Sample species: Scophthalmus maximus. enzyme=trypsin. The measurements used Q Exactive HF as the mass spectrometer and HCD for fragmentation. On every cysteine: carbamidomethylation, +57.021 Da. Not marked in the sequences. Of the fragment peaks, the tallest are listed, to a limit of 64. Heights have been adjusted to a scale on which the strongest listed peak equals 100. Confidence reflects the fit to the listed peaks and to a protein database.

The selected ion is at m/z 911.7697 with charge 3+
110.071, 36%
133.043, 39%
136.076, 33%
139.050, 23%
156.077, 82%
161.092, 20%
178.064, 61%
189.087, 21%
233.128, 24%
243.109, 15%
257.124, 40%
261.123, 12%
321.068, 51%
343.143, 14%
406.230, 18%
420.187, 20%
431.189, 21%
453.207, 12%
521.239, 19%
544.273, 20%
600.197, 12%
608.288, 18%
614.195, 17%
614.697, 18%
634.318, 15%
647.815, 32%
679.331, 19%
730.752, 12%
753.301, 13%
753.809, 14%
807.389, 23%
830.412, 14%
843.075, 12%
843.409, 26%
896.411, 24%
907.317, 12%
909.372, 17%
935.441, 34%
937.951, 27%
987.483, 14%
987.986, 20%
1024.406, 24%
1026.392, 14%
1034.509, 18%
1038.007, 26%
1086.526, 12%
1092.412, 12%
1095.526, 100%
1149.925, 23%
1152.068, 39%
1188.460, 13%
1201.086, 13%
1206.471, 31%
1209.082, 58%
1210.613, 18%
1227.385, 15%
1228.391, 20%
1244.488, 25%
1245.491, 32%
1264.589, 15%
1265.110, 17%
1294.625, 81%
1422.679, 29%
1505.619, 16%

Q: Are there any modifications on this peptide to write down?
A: No, none to report.

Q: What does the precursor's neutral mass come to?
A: Computed: 2732.287 Da. Method: (m/z − 1.00728) × 3.

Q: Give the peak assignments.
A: y4 406.230; y6 608.288; y7 679.331; y8 807.389; y9 935.441; y10 1034.509; y12 1294.625; y12²⁺ 647.815; y13 1422.679; y17²⁺ 937.951; y18²⁺ 987.483; y19²⁺ 1038.007; y20²⁺ 1095.526; y21²⁺ 1152.068; y22²⁺ 1209.082; b2 189.087; b4 431.189; b5 544.273; y20-H2O²⁺ 1086.526; y23-NH3²⁺ 1264.589; a2 161.092; internal-PY-CO 233.128; internal-QN 243.109; internal-QQ 257.124; internal-PY 261.123; internal-VSEH 453.207; imm. H 110.071; imm. Y 136.076; y18²⁺ isotope 987.986

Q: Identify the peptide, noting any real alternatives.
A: TSQNLDTVSEHVQPYVQQASDSATK (0.99)

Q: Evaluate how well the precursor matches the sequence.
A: Expected m/z 911.7703; deviation -0.6 ppm.

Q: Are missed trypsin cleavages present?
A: No site was missed.